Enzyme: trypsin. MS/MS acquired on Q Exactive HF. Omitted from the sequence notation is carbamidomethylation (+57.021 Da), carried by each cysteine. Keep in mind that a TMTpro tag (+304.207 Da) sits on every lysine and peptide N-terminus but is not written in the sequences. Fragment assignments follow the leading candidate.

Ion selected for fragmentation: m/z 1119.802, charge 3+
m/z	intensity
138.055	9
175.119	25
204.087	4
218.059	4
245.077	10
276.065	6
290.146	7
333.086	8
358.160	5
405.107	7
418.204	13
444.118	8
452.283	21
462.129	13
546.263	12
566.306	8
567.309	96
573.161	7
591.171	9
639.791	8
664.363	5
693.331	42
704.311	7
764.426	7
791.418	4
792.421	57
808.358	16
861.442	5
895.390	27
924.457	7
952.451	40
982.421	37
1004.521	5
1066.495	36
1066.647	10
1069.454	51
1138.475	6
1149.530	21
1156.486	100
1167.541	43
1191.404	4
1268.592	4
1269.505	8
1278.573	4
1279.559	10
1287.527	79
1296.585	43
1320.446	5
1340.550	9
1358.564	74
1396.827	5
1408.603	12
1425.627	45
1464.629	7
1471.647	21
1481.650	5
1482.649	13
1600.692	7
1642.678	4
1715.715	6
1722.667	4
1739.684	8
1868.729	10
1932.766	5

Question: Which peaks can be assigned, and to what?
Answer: 175.119 = y1 +R; 290.146 = y2 +D; 418.204 = y3 +Q; 546.263 = y4 +Q; 693.331 = y5 +F; 808.358 = y6 +D; 895.390 = y7 +S; 982.421 = y8 +S; 1069.454 = y9 +S; 1156.486 = y10 +S; 1287.527 = y11 +M; 1358.564 = y12 +A; 1471.647 = y13 +L; 1600.692 = y14 +E; 1715.715 = y15 +D; 1932.766 = y17 +GC; 452.283 = b1 +F; 567.309 = b2 +D; 664.363 = b3 +P; 792.421 = b4 +Q; 952.451 = b5 +C; 1066.495 = b6 +N; 1167.541 = b7 +T; 1296.585 = b8 +E; 1425.627 = b9 +E; 1482.649 = b10 +G; 1642.678 = b11 +C; 1138.475 = y10-18; 1269.505 = y11-18; 1340.550 = y12-18; 1149.530 = b7-18; 1278.573 = b8-18; 1279.559 = b8-17; 1408.603 = b9-17; 1464.629 = b10-18; 1739.684 = b12-18; 1868.729 = b13-18; 764.426 = a4; 924.457 = a5; 1268.592 = a8; 218.059 = internal GC; 245.077 = internal DE; 276.065 = internal CD; 333.086 = internal GCD; 358.160 = internal DEL; 405.107 = internal CDE; 462.129 = internal EGCD

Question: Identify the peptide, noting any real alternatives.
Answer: {"FDPQCNTEEGCDELAMSSSSDFQQDR": "almost certain"}

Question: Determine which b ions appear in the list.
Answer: b1, b2, b3, b4, b5, b6, b7, b8, b9, b10 and b11.